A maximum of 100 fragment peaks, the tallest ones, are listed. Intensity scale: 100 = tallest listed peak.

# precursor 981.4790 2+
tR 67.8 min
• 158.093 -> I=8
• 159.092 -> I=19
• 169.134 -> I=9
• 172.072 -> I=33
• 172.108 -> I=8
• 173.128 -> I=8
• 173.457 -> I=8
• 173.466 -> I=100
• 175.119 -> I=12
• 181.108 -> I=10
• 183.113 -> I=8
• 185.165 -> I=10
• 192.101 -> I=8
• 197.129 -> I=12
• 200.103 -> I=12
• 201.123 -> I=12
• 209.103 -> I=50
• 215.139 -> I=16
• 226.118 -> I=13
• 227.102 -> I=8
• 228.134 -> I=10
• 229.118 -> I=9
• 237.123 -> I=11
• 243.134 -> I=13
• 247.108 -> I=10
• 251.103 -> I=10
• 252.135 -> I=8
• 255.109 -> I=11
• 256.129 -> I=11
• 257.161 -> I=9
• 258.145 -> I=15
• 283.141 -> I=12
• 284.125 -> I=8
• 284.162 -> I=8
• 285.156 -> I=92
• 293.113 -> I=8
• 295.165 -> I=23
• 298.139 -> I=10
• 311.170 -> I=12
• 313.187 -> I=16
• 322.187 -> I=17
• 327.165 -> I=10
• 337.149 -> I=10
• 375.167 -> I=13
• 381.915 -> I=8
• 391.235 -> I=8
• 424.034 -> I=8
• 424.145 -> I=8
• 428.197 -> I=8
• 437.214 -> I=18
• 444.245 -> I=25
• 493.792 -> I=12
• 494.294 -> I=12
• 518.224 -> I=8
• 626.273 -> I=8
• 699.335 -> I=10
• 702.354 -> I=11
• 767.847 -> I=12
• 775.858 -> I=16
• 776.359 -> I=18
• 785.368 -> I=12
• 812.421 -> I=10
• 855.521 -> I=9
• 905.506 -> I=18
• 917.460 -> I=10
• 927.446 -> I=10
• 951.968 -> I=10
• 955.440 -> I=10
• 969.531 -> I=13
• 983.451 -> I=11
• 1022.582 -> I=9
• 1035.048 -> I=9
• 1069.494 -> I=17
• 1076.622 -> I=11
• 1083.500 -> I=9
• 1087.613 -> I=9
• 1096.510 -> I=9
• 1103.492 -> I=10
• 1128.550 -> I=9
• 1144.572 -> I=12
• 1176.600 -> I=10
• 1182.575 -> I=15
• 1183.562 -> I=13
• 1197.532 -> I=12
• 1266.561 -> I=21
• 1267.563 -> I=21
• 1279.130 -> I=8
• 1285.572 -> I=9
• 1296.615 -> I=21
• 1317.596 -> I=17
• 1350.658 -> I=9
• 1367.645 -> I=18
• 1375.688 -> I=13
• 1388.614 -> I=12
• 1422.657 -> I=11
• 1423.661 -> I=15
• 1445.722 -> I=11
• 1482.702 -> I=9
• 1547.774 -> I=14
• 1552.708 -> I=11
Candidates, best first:
1) NGIYSPHWNLNANSVIY (99%)
Modified residues: none
Formula: C90H128N24O26
Theoretical neutral mass: 1960.9432 Da
Share of listed intensity explained: 22%
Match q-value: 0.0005
Residues whose order the peaks leave open: N1-G2, Y4-W8, N13-V15, I16-Y17
Fragment matches:
m/z 295.165: y2 +IY
m/z 172.072: b2 +NG
m/z 285.156: b3 +I
m/z 955.440: b8
m/z 1069.494: b9 +N
m/z 1182.575: b10 +L
m/z 1296.615: b11 +N
m/z 1367.645: b12 +A
m/z 518.224: b5-NH3
m/z 775.858: b14-H2O++
m/z 776.359: b14-NH3++
m/z 257.161: a3
m/z 927.446: a8
m/z 159.092: Imm-W

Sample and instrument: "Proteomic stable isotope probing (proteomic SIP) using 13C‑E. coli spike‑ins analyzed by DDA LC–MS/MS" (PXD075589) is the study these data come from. Benchmarking of proteomic stable isotope probing: peptides from E. coli grown with defined 13C enrichment (2%, 5%, 50%) were spiked into mouse fecal microbiome peptides at 10:1 or 100:1 ratios, in triplicate. The aim was to assess detection and atom% quantification of labeled peptides in a complex community background. Recorded for this sample: organism: mouse gut microbiome with Escherichia coli spike-in; material: feces peptides spiked with E. coli peptides; treatment: 13C-labeled E. coli peptide spike-in; dose: 2 atom% 13C. The peptides result from digestion with trypsin. These are HCD spectra acquired on Orbitrap Fusion.